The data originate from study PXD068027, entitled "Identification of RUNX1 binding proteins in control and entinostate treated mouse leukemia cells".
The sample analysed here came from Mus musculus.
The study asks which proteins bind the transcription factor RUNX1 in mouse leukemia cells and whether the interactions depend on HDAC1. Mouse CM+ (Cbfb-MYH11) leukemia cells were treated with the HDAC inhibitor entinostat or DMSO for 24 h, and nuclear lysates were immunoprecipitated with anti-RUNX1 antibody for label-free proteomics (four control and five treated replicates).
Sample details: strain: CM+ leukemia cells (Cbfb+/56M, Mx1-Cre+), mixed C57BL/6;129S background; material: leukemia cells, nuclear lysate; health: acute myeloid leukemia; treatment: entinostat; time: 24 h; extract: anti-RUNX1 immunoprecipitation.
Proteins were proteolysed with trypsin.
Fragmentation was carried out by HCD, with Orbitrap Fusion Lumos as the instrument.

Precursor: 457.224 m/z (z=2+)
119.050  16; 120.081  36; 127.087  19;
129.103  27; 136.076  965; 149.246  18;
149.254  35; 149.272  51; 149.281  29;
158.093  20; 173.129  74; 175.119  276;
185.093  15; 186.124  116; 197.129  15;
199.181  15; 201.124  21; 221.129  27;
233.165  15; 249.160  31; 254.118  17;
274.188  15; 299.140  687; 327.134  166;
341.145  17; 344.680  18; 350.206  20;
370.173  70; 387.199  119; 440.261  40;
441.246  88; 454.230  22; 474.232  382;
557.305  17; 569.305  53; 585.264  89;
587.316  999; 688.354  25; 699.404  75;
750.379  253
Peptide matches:
1) YYLSPDR - 99%
Chemical formula: C42H60N10O13
Intensity explained: 82%
Backbone bonds with an ion: 5 of 6
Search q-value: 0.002
From protein: Polyunsaturated fatty acid 5-lipoxygenase (Alox5, P48999)
Position in protein: 661-667
Observed mass: 912.433 Da
Peptide ends: one end was not made by the enzyme
Order not fixed by the main ion series: P5-D6
Fragment matches:
ion	m/z
Y immonium	136.076
y(1)-NH3	158.093
int(LS-CO)	173.129
y(1)	175.119
int(SP)	185.093
int(LS)	201.124
a(2)	299.140
b(2)	327.134
y(3)-NH3	370.173
y(3)	387.199
y(4)	474.232
y(5)-H2O	569.305
y(5)	587.316
y(6)	750.379